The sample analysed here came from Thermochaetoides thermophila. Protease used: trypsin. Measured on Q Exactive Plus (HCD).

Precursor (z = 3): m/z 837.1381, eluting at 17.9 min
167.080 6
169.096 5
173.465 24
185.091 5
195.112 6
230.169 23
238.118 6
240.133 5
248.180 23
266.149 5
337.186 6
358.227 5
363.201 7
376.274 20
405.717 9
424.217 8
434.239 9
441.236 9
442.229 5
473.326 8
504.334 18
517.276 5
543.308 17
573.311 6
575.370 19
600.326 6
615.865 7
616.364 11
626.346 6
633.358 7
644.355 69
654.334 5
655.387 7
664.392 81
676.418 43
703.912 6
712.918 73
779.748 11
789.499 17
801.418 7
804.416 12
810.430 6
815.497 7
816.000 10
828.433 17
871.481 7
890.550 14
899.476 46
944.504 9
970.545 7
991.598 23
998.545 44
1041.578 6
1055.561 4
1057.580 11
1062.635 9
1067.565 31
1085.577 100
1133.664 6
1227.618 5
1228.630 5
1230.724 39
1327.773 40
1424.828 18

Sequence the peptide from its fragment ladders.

Charge 3+ and m/z 837.1381 put the neutral mass of the precursor at 2508.392 Da.

Start at 19.018 (water plus a proton) and follow the y series from the C-terminus:
y1 376.274: +357.256 = K(+229.16)
y2 504.334: +128.060 = Q
y3 575.370: +71.036 = A
y4 676.418: +101.048 = T
y5 789.499: +113.081 = L/I
y6 890.550: +101.051 = T
y7 991.598: +101.048 = T
y8 1062.635: +71.037 = A
y9 1133.664: +71.029 = A
y10 1230.724: +97.060 = P
y11 1327.773: +97.049 = P
y12 1424.828: +97.055 = P
From the last y ion to the whole peptide (MH+): 1084.57 = unidentified residues

b series from the N-terminal end, starting value H+ (1.007):
b1 358.227: +357.220 = Q with the terminal +229.16
b? 543.308: +185.081 = a gap that could be A + N, or G + Q
b? 644.355: +101.047 = T
b? 828.433: +184.078 = a gap that could be P + S
b? 899.476: +71.043 = A
b? 998.545: +99.069 = V
b? 1085.577: +87.032 = S

Combined: [TMT6plex]-Q[185.081]T[184.078]AVSPPPAATTLTAQK[TMT6plex]. These steps give only the mass of each gap. L stands for leucine or isoleucine, which have the same mass.

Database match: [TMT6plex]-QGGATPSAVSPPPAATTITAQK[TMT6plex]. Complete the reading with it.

The gap of 185.081 is GGA, calculated 185.080.
The gap of 184.078 is PS, calculated 184.085.
Peptide mass: 2508.395 Da (calculated).

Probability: 99%
Assigned peaks: 167.080: internal PS-H2O, 169.096: internal PA, 185.091: internal PS, 195.112: internal PP, 230.169: intact tag, 240.133: internal PAA, 266.149: internal PPA, 337.186: internal PPAA, 358.227: b1, 363.201: internal PPPA, 376.274: y1, 434.239: internal PPPAA, 442.229: internal PSAVS, 504.334: y2, 543.308: b4, 575.370: y3, 615.865: y10^2, 616.364: a5, 626.346: b5-H2O, 644.355: b5, 655.387: y11-H2O^2, 664.392: y11^2, 676.418: y4, 703.912: y12-H2O^2, 712.918: y12^2, 789.499: y5, 810.430: b7-H2O, 828.433: b7, 871.481: a8, 890.550: y6, 899.476: b8, 970.545: a9, 991.598: y7, 998.545: b9, 1057.580: a10, 1062.635: y8, 1067.565: b10-H2O, 1085.577: b10, 1133.664: y9, 1230.724: y10, 1327.773: y11, 1424.828: y12